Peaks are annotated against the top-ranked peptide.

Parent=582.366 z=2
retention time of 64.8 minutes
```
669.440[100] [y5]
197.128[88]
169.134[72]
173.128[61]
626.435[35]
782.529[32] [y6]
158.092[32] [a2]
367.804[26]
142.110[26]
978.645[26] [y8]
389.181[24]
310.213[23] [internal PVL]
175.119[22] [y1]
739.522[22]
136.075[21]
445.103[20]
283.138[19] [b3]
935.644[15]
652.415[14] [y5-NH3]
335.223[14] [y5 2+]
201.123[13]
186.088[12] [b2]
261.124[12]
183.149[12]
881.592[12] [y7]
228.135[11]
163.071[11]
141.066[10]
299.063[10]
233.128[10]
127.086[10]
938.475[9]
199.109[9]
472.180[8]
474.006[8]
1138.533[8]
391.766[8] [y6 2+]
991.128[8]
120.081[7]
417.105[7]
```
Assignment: NAPVLPIK(carb)IR
Confidence in the match: 80%
Also possible: none of these (20%)

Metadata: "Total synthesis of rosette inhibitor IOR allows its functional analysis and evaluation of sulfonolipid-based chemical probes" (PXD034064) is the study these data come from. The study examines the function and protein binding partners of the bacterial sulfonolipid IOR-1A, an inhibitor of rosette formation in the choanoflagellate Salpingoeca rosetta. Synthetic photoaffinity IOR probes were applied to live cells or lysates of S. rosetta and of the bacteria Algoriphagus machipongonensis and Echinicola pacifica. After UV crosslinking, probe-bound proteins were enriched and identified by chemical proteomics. Digested with trypsin.